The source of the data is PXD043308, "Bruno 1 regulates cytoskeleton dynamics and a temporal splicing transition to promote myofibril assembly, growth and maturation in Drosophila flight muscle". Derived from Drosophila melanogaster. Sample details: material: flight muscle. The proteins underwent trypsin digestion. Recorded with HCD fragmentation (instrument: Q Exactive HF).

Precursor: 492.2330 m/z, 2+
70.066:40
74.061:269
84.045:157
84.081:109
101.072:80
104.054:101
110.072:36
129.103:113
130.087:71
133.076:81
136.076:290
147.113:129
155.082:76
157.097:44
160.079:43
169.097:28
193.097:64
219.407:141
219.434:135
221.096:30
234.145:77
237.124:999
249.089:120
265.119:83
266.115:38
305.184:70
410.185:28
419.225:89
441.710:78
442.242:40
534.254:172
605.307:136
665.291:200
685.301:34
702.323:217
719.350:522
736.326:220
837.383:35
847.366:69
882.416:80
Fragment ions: {"y1": 147.11, "y3": 442.24, "y4": 605.31, "y5": 719.35, "y6": 882.42, "y6++": 441.71, "b2": 265.12, "y1-H2O": 129.10, "y1-NH3": 130.09, "y5-NH3": 702.32, "a1": 74.06, "a2": 237.12, "Imm-K-NH3": 84.08, "Imm-H": 110.07, "Imm-Y": 136.08}
Potential peptides:
* TYNYH[+57.0215]TK: very low
Precursor neutral mass: 982.451 Da